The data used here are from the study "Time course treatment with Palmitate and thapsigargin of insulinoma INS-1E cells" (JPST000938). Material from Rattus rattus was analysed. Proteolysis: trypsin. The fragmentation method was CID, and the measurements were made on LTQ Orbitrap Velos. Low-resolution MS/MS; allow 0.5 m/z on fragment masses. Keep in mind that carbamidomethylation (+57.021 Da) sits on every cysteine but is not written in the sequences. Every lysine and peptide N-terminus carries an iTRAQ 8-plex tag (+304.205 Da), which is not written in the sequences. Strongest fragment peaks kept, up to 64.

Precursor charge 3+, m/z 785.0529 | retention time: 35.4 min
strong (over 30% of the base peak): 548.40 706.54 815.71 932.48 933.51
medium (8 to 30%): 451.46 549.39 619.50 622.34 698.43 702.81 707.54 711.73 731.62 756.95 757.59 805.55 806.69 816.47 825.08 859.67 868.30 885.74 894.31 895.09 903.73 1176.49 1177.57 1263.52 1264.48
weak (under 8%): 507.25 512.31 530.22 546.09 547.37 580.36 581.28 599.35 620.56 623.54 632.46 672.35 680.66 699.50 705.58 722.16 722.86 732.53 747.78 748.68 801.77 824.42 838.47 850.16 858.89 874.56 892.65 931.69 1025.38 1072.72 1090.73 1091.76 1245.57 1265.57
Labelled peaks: 451.46 -> y1; 507.25 -> b2; 546.09 -> y8^2; 548.40 -> y2; 549.39 -> y2 M+1; 619.50 -> y3; 620.56 -> y3 M+1; 622.34 -> b3; 623.54 -> b3 M+1; 632.46 -> b8^2; 706.54 -> y4; 707.54 -> y4 M+1; 711.73 -> y11^2; 731.62 -> b10^2; 805.55 -> y5; 815.71 -> b12-18^2; 824.42 -> b12^2; 858.89 -> b13-18^2; 868.30 -> b13^2; 874.56 -> y6-18; 892.65 -> y6; 903.73 -> b14^2; 932.48 -> b5; 933.51 -> b5 M+1; 1090.73 -> y8; 1091.76 -> y8 M+1; 1176.49 -> b7; 1177.57 -> b7 M+1; 1245.57 -> b8-18; 1263.52 -> b8; 1264.48 -> b8 M+1
Likeliest peptide: SDDYM[+15.9949]PM[+15.9949]SPTSVSAPK [very strong, 99%]
PTMs: oxidation on M5 and oxidation on M7
Chemical formula: C86[13C]14H161N23[15N]2O35S2
Monoisotopic mass: 2352.1439 Da
Mass error: -3.0 ppm
Share of listed intensity explained: 74%
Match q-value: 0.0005
Observed mass: 2352.137 Da
Order not shown by the fragments: S1-D2, Y4-M5, P6-M7, P9-T10